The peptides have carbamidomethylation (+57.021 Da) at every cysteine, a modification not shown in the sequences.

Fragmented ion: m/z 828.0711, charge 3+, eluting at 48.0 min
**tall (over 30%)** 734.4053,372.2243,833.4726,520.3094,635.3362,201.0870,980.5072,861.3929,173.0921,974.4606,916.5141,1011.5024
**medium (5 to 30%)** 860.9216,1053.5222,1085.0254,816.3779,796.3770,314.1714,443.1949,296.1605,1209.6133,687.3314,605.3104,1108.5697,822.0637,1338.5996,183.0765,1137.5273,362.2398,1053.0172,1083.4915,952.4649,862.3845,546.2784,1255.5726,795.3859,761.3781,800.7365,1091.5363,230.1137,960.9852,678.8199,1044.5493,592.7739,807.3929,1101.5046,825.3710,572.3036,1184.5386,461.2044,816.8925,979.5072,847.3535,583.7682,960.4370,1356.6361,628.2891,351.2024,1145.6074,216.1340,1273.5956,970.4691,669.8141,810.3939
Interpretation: EALM[+15.9949]TTVHAMTATQM[+15.9949]VVDGTSKK (near certain)
Modifications: oxidation on M4 and oxidation on M15; Calculated monoisotopic mass: 2481.1913 Da; Precursor mass error: +0.1 ppm; Explained intensity: 70%; Bond coverage: 15 of 22; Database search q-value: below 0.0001; Source protein: Glyceraldehyde-3-phosphate dehydrogenase (GAP, D7FSU9); Observed mass: 2481.191 Da
Annotated peaks:
173.0921 → a2
183.0765 → b2-18
201.0870 → b2
216.1340 → internal SK
230.1137 → internal TQ
296.1605 → b3-18
314.1714 → b3
362.2398 → y3
443.1949 → b4-18
461.2044 → b4
520.3094 → y5
546.2784 → y10-17^2+
592.7739 → b11-18^2+
605.3104 → y11^2+
628.2891 → b12-18^2+
635.3362 → y6
678.8199 → b13-18^2+
734.4053 → y7
761.3781 → y21^3+
822.0637 → p-18^3+
825.3710 → b15^2+
833.4726 → y8
860.9216 → y16^2+
916.5141 → y9-64
952.4649 → b9-18
960.9852 → y18^2+
970.4691 → b9
979.5072 → y19-64^2+
980.5072 → y9
1011.5024 → y19^2+
1053.0172 → y20-64^2+
1053.5222 → y20-64^2+ iso1
1083.4915 → b10-18
1085.0254 → y20^2+
1091.5363 → y10-17
1101.5046 → b10
1108.5697 → y10
1184.5386 → b11-18
1209.6133 → y11
1255.5726 → b12-18
1273.5956 → b12
1356.6361 → b13-18

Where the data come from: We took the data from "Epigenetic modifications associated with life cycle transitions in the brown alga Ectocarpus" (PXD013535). The sample is from Ectocarpus siliculosus. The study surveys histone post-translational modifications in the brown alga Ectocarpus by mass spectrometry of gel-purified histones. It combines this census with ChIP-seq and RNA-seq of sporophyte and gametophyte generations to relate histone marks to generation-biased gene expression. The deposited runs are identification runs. Experimental condition: strain: Ec32; material: histones from isolated nuclei; extract: acid-extracted histones, SDS-PAGE gel band, protease digest. Peptides were produced with trypsin as the protease. Instrument: Q Exactive HF-X, HCD.